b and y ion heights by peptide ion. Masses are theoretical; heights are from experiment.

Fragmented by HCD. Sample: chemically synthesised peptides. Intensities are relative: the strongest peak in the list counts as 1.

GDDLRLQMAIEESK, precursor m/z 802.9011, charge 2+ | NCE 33
(234.1448, 1.00) (y2)
(147.1128, 0.51) (y1)
(1371.6573, 0.37) (b12)
(363.1874, 0.29) (y3)
(173.0557, 0.19) (b2)
(1242.6147, 0.17) (b11)
(1000.4880, 0.13) (b9)
(1458.6893, 0.09) (b13)
(492.2300, 0.05) (y4)
(1113.5721, 0.05) (b10)
(1048.5343, 0.04) (y9)

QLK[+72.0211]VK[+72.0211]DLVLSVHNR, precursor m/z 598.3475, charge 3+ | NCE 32
(725.4053, 1.00) (y6)
(612.3212, 0.77) (y5)
(426.2208, 0.51) (y3)
(175.1190, 0.23) (y1)
(525.2892, 0.20) (y4)
(824.4737, 0.17) (y7)
(676.3882, 0.17) (y11++)
(363.2063, 0.17) (y6++)
(242.1499, 0.16) (b2)
(856.4775, 0.15) (b6)
(626.8541, 0.13) (y10++)
(442.2660, 0.12) (b3)
(289.1619, 0.11) (y2)
(1052.5847, 0.11) (y9)
(485.2844, 0.10) (b7++)
(213.6140, 0.09) (y3++)
(937.5578, 0.09) (y8)
(306.6642, 0.08) (y5++)
(428.7424, 0.07) (b6++)
(263.1483, 0.07) (y4++)
(541.3344, 0.06) (b4)
(969.5615, 0.05) (b7)
(412.7405, 0.05) (y7++)
(526.7960, 0.05) (y9++)
(776.4463, 0.03) (y12++)
(1252.7008, 0.03) (y10)
(684.4109, 0.03) (b11++)
(371.2289, 0.02) (b5++)
(832.9883, 0.02) (y13++)
(1068.6299, 0.01) (b8)
(1351.7692, 0.01) (y11)
(534.8186, 0.01) (b8++)

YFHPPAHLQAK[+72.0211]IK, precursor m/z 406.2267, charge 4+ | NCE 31
(587.8508, 1.00) (y10++)
(147.1128, 0.29) (y1)
(659.4086, 0.14) (y5)
(531.3501, 0.13) (y4)
(311.1390, 0.11) (b2)
(448.1979, 0.11) (b3)
(539.3244, 0.10) (y9++)
(260.1969, 0.09) (y2)
(437.9226, 0.09) (y11+++)
(486.9454, 0.09) (y12+++)
(425.7034, 0.07) (b7++)
(455.2794, 0.07) (y7++)
(546.2747, 0.04) (b9++)
(460.3130, 0.04) (y3)
(772.4927, 0.03) (y6)
(266.1787, 0.02) (y4++)
(909.5516, 0.02) (y7)
(1077.6415, 0.02) (y9)
(581.7933, 0.02) (b10++)
(321.6554, 0.02) (b5++)
(681.8513, 0.02) (b11++)
(980.5887, 0.01) (y8)
(642.3035, 0.01) (b5)
(490.7980, 0.01) (y8++)
(224.6026, 0.01) (b3++)
(713.3406, 0.01) (b6)

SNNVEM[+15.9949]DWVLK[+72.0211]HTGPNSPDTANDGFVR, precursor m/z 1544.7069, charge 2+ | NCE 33
(478.2773, 1.00) (y4)
(879.4319, 0.49) (y8)
(1446.6608, 0.40) (y14)
(1091.5116, 0.25) (y10)
(175.1190, 0.21) (y1)
(1547.7085, 0.20) (y15)
(1684.7673, 0.19) (y16)
(1389.6393, 0.18) (y13)
(1178.5437, 0.16) (y11)
(316.1252, 0.14) (b3)
(415.1936, 0.14) (b4)
(1884.8834, 0.11) (y17)
(707.3471, 0.08) (y6)
(842.8873, 0.07) (y16++)
(778.3842, 0.07) (y7)
(274.1874, 0.07) (y2)
(992.3778, 0.06) (b8)
(1199.5747, 0.06) (y21++)
(202.0822, 0.06) (b2)

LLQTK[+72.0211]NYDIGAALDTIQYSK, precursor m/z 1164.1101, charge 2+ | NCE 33
(1166.6052, 1.00) (y11)
(525.2667, 0.54) (y4)
(739.3985, 0.46) (y6)
(397.2082, 0.43) (y3)
(1394.7162, 0.43) (y13)
(854.4254, 0.42) (y7)
(1038.5466, 0.38) (y9)
(1279.6892, 0.36) (y12)
(234.1448, 0.27) (y2)
(967.5095, 0.27) (y8)
(227.1754, 0.26) (b2)
(355.2340, 0.26) (b3)
(1671.8224, 0.19) (y15)
(1557.7795, 0.18) (y14)
(638.3508, 0.16) (y5)
(1109.5837, 0.16) (y10)
(456.2816, 0.13) (b4)
(147.1128, 0.12) (y1)
(1871.9385, 0.06) (y16)
(836.4149, 0.06) (y15++)
(933.5040, 0.06) (b7)
(656.3978, 0.06) (b5)

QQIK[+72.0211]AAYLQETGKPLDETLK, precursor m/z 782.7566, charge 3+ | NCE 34
(815.4509, 1.00) (y7)
(1000.5673, 0.35) (y9)
(1230.6576, 0.34) (y11)
(147.1128, 0.32) (y1)
(1101.6150, 0.32) (y10)
(888.9725, 0.30) (y16++)
(257.1244, 0.28) (b2)
(989.0306, 0.19) (y17++)
(1358.7162, 0.18) (y12)
(490.2871, 0.18) (y4)
(817.9354, 0.17) (y14++)
(853.4540, 0.16) (y15++)
(370.2085, 0.15) (b3)
(1471.8003, 0.14) (y13)
(260.1969, 0.13) (y2)
(736.4037, 0.12) (y13++)
(605.3141, 0.12) (y5)
(679.8618, 0.11) (y12++)
(361.2445, 0.09) (y3)
(943.5459, 0.07) (y8)
(875.4622, 0.05) (b7)
(712.3988, 0.05) (b6)
(1705.9006, 0.04) (y15)
(408.2291, 0.04) (y7++)
(472.2766, 0.04) (y8++)